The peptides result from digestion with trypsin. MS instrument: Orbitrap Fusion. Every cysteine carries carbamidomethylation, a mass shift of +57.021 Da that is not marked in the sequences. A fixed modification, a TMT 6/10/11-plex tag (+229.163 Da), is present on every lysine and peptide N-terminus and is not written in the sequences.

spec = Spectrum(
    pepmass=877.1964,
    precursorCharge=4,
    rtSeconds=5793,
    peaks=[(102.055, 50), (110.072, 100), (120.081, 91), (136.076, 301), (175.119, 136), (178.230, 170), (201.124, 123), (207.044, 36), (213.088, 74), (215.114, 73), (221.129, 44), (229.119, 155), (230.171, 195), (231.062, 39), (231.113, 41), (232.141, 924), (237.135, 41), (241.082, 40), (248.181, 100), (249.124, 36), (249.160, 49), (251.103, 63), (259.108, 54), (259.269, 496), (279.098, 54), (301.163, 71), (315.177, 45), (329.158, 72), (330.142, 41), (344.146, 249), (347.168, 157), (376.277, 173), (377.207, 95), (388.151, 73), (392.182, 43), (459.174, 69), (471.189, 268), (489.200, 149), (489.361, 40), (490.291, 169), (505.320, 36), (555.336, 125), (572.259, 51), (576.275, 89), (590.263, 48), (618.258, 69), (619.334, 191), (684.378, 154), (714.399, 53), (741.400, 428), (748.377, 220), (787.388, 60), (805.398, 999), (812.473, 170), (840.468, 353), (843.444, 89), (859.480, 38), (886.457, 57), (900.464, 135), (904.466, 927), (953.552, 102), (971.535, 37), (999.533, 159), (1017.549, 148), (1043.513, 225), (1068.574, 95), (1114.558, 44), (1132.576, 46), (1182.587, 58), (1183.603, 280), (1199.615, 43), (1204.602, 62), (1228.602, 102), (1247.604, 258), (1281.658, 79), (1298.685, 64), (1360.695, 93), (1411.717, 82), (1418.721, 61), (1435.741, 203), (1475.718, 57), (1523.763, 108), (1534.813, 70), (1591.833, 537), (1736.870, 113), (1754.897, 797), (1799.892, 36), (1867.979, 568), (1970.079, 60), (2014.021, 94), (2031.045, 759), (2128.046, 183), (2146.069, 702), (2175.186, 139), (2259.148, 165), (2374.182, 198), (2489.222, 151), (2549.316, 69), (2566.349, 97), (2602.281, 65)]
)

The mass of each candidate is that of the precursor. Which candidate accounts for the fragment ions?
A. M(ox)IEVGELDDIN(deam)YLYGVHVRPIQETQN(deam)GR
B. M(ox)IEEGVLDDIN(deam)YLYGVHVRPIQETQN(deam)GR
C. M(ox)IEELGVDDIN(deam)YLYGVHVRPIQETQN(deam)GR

M(ox)IEEGVLDDIN(deam)YLYGVHVRPIQETQN(deam)GR, candidate B. Matched fragment ions of the b and y series: 27 for A, 29 for B and 26 for C.

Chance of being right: 85%
Alternative assignments: M(ox)IEEGVLDDINYLYGVHVRPIQETQN(deam)GR as its M+1 isotope (prob. 10%)
Peaks accounted for, assuming the first:
102.055: imm. E
110.072: imm. H
136.076: imm. Y
175.119: y1
201.124: internal-LD-CO
215.114: y2-NH3
229.119: internal-LD
230.171: whole tag
231.062: internal-DD
232.141: y2
237.135: internal-VH
251.103: internal-N(deam)Y-CO
279.098: internal-N(deam)Y
329.158: y3-H2O
330.142: y3-NH3
344.146: internal-LDD
347.168: y3
377.207: b1
392.182: internal-IN(deam)Y
459.174: internal-DDIN(deam)
490.291: b2
555.336: b3-CH4SO
576.275: y5
619.334: b3
684.378: b4-CH4SO
741.400: b5-CH4SO
748.377: b4
787.388: b5-H2O
805.398: b5
840.468: b6-CH4SO
886.457: b6-H2O
904.466: b6
953.552: b7-CH4SO
999.533: b7-H2O
1017.549: b7
1043.513: y9
1068.574: b8-CH4SO
1114.558: b8-H2O
1132.576: b8
1182.587: y10-NH3
1183.603: b9-CH4SO
1199.615: y10
1247.604: b9
1281.658: y11-NH3
1298.685: y11
1360.695: b10
1411.717: b11-CH4SO
1418.721: y12-NH3
1435.741: y12
1475.718: b11
1534.813: y13
1591.833: y14
1754.897: y15
1867.979: y16
2014.021: y17-NH3
2031.045: y17
2128.046: y18-H2O
2146.069: y18
2259.148: y19
2374.182: y20
2489.222: y21
2602.281: y22